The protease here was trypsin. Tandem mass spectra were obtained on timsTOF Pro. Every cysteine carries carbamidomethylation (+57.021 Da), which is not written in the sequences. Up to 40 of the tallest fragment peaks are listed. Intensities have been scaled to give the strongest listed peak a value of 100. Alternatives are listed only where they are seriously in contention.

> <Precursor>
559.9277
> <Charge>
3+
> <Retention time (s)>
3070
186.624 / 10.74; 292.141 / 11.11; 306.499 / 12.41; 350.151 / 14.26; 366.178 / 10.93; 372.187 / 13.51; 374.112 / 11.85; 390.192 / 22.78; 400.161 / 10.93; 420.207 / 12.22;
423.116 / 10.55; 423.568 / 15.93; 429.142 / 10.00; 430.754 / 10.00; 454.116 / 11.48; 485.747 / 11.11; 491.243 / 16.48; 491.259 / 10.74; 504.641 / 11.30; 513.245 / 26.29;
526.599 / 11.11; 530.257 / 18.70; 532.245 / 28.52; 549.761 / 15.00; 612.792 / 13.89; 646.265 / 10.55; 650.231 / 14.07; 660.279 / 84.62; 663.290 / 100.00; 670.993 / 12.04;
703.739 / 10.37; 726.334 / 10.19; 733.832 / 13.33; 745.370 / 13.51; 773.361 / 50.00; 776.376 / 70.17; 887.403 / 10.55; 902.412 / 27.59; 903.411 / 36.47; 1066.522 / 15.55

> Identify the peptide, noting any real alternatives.
  IDHFM(+15.99)LELDGTENK 99%

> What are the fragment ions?
y3 390.19
y4 491.24
y6 663.29
y7 776.38
b3 366.18
b4 513.25
b5 660.28
b6 773.36
b7 902.41
y3-H2O 372.19
y5-H2O 530.26
y6-NH3 646.27
y8-H2O 887.40
b9-CH4SO 1066.52
a6 745.37
internal-DHF 400.16

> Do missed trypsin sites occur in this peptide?
No site was missed.

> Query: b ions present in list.
b3, b4, b5, b6 and b7.

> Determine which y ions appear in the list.
y3, y4, y6 and y7.